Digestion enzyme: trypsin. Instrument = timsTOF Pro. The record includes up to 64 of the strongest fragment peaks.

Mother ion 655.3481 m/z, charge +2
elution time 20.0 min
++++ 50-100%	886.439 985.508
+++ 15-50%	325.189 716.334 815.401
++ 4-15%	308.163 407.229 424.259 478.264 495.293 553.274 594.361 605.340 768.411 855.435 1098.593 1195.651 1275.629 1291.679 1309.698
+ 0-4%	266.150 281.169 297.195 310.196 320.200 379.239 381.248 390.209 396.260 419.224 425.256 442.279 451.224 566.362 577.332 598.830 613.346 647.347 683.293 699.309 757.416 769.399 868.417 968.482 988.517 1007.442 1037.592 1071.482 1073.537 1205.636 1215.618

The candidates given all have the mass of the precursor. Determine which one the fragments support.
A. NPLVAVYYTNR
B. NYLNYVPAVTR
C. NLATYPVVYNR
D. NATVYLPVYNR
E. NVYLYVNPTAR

A, sequence NPLVAVYYTNR. b and y ions with a match: 13 for A, 1 for B, 1 for C, 1 for D and 1 for E.

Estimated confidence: 0.99
Peak annotations:
390.21 → y3
553.27 → y4
716.33 → y5
815.40 → y6
886.44 → y7
985.51 → y8
1098.59 → y9
1195.65 → y10
325.19 → b3
424.26 → b4
495.29 → b5
594.36 → b6
757.42 → b7
699.31 → y5-17
968.48 → y8-17
308.16 → b3-17
407.23 → b4-17
478.26 → b5-17
577.33 → b6-17
297.20 → a3
396.26 → a4
566.36 → a6
381.25 → internal-PLVA